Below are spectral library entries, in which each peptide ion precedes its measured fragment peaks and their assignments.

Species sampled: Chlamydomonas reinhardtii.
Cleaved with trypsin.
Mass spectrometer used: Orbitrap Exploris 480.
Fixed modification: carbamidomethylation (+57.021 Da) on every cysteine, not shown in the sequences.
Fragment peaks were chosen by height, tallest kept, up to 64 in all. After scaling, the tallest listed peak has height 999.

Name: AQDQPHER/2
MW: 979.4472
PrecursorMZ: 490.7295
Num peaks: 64
155.082 199
158.093 117 y(1)-NH3
159.092 478
170.061 358
173.093 109
175.090 79
175.120 999 y(1)
181.062 88
187.088 81
199.088 61
201.087 106
203.085 159
226.083 179
227.067 95
227.083 115
231.062 67
244.094 119
246.157 296
260.197 575
261.973 85
269.641 62 y(4)++
271.177 267
272.173 83
276.167 183
304.163 73 y(2)
316.170 65
337.116 68
342.214 101
355.127 84
364.127 60
365.111 63
375.226 83
405.211 85
424.220 102
430.219 113
448.231 418
472.201 91
472.240 68
472.698 94
473.256 273
481.208 60
520.238 64
538.274 335 y(4)
553.264 63
561.319 260
562.265 161
617.257 72
624.300 194
634.279 167
648.348 300
649.361 91
666.332 136 y(5)
685.365 115
695.337 228
735.320 73
735.393 242
766.353 122
781.361 212 y(6)
792.349 545
826.380 167
837.395 67
847.362 60
850.416 61
908.430 123
Estimated probability: 98%

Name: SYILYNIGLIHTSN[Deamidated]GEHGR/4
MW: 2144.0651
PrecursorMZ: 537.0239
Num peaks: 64
155.083 30
157.134 46
159.092 80
171.114 40 internal IG
173.129 32
174.034 71
175.120 161 y(1)
178.087 63
185.166 51
199.181 225 internal IL-CO
200.139 119 internal NI-CO
201.124 31
223.108 999 a(2)
223.156 30 internal IH-CO
227.176 103 internal IL
228.135 76 internal NI
232.142 45 y(2)
233.093 62 b(2)-H2O
239.115 31 internal HT
249.110 50
249.160 241 internal YI-CO
250.119 38 internal YN-CO
251.103 432 b(2)
251.151 40 internal IH
261.087 32
277.155 85 internal YI
278.114 173 internal YN
284.198 35 internal IGL
285.156 81 internal NIG
299.063 42
300.063 60
364.187 121 b(3)
369.199 76 y(3)
385.258 44
391.198 74 internal LYN
393.262 30
398.241 51 internal NIGL
405.230 35
489.212 125 y(9)-H2O++
498.218 196 y(9)++
545.758 47 y(10)-H2O++
554.761 85 y(10)++
555.264 296 y(5)
611.305 45 y(11)++
630.810 83 y(12)-H2O++
639.814 328 y(12)++
646.333 28
652.281 30 y(6)-H2O
670.289 112 y(6)
687.856 35
696.356 162 y(13)++
744.375 27 y(14)-H2O++
744.869 62 y(14)-NH3++
753.377 162 y(14)++
757.325 215 y(7)
834.910 129 y(15)++
840.365 29 y(8)-H2O
858.373 333 y(8)
858.469 28
891.951 35
977.419 73 y(9)-H2O
995.431 309 y(9)
1108.517 72 y(10)
1278.629 58 y(12)
Estimated probability: 99%

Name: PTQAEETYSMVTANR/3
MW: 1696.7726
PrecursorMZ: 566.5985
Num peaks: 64
157.134 695
158.093 118 y(1)-NH3
167.119 88
171.114 114 a(2)
174.034 79
175.119 524 y(1)
178.054 67
181.098 60 b(2)-H2O
185.129 110
185.165 197
191.086 112
197.129 62
201.124 93 internal VT
203.122 80
204.135 122
210.026 69
223.109 79
228.136 58
230.151 71
246.157 72
248.161 237
261.973 61
272.137 56 y(2)-NH3
275.115 70
289.164 68 y(2)
309.157 90 b(3)-H2O
317.194 112
325.188 55
327.167 116 b(3)
347.230 59
360.200 304 y(3)
370.167 61
398.205 153 b(4)
418.241 571
434.263 78
444.224 85 y(4)-NH3
461.247 999 y(4)
499.608 99
500.276 104
505.284 113
527.246 166 b(5)
531.327 608
538.373 99
548.284 534
560.316 810 y(5)
616.331 72
656.288 213 b(6)
691.356 380 y(6)
725.434 56
734.914 101
739.326 243 b(7)-H2O
747.422 58
748.422 150
748.913 91
757.339 204 b(7)
757.424 551
758.441 125
760.377 73 y(7)-H2O
778.389 538 y(7)
872.452 113
920.399 56 b(8)
922.483 61
941.452 94 y(8)
989.431 84 b(9)-H2O
Estimated probability: 99%